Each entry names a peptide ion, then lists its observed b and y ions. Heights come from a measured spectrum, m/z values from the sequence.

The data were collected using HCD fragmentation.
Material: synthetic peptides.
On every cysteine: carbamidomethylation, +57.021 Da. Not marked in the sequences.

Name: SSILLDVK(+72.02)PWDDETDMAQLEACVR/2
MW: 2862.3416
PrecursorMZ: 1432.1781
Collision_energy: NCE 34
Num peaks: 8
175.071 10 b2
175.119 43 y1
274.187 9 y2
288.155 100 b3
401.239 74 b4
514.324 24 b5
629.350 47 b6
728.419 14 b7

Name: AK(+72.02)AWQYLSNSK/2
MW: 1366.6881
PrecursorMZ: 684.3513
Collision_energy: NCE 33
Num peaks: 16
147.113 9 y1
234.145 13 y2
272.160 100 b2
343.198 66 b3
348.188 19 y3
356.187 4 y6^2+
435.220 53 y4
513.256 3 y8^2+
529.277 6 b4
548.304 33 y5
657.336 3 b5
711.367 50 y6
820.399 4 b6
839.426 30 y7
1025.505 54 y8
1096.542 90 y9

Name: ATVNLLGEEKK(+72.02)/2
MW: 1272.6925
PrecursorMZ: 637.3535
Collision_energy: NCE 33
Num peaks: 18
173.092 23 b2
219.134 1 y1
272.160 3 b3
347.229 34 y2
386.203 11 b4
476.271 15 y3
499.287 11 b5
501.777 1 y8^2+
528.290 1 b10^2+
605.314 9 y4
612.372 1 b6
662.336 100 y5
775.420 83 y6
888.504 28 y7
1002.547 53 y8
1055.573 1 b10
1101.615 16 y9
1202.663 1 y10

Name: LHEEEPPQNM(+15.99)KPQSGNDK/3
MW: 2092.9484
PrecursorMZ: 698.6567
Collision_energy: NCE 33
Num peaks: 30
147.113 8 y1
251.150 100 b2
262.140 8 y2
368.169 6 b6^2+
373.177 5 y7^2+
376.183 3 y3
380.193 27 b3
433.204 10 y4
437.225 6 y8^2+
509.235 10 b4
510.743 2 y9^2+
520.236 12 y5
537.746 2 b9^2+
567.764 3 y10^2+
638.278 36 b5
680.320 11 y12^2+
728.846 93 y13^2+
735.331 11 b6
745.348 82 y7
793.367 2 y14^2+
857.889 3 y15^2+
873.442 10 y8
922.410 19 y16^2+
960.442 5 b8
1020.478 4 y9
1074.485 2 b9
1134.521 8 y10
1221.521 3 b10
1359.632 7 y12
1456.685 3 y13